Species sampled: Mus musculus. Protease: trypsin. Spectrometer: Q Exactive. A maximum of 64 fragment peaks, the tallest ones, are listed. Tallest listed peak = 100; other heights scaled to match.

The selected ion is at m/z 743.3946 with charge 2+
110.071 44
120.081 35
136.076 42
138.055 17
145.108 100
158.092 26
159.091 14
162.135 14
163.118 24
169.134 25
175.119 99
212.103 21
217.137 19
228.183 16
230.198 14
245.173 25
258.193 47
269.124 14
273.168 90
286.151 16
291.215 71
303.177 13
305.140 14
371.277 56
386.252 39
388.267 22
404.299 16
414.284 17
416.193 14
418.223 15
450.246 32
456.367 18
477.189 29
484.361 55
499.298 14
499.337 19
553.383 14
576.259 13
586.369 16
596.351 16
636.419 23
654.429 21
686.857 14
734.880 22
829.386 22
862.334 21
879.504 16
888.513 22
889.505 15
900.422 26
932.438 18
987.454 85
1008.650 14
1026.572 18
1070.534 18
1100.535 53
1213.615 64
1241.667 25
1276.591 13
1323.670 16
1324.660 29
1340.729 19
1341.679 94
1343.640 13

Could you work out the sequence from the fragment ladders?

Given a precursor m/z of 743.3946 and a charge of 2+, the neutral mass equals 1484.775 Da.

Beginning at water plus a proton (19.018), read the y ions from the C-terminus:
y1 175.119: +156.101 = R
y2 303.177: +128.058 = Q
y3 450.246: +147.069 = F
y(n) 829.386: +379.140 = residues left unassigned
y(n) 900.422: +71.036 = A
y(n) 987.454: +87.032 = S
y(n) 1100.535: +113.081 = L/I
y(n) 1213.615: +113.080 = L/I
Subtracting the last y ion from MH+: 272.17 = Q with the terminal +144.10

b series (read from the N-terminus; start 1.007, a proton):
b1 273.168: +272.161 = Q with the terminal +144.10
b2 386.252: +113.084 = L/I
b3 499.337: +113.085 = L/I
b4 586.369: +87.032 = S

Combined: [iTRAQ4plex]-QLLSA[379.140 Da]FQR. These steps give only the mass of each gap. I and L are not distinguished.

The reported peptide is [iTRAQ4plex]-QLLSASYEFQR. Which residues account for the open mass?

Gap 379.140 -> SYE (379.138)
The peptide's calculated mass is 1484.775 Da.

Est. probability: 0.99
Ion assignments: immonium F (120.081) | immonium Y (136.076) | whole tag (145.108) | y1-NH3+ (158.092) | y1+ (175.119) | a1+ (245.173) | b1+ (273.168) | y2-NH3+ (286.151) | y2+ (303.177) | b2+ (386.252) | y3+ (450.246) | b3+ (499.337) | b4+ (586.369) | prec-NH3++ (734.880) | y6+ (829.386) | y7+ (900.422) | y8+ (987.454) | y9+ (1100.535) | y10+ (1213.615)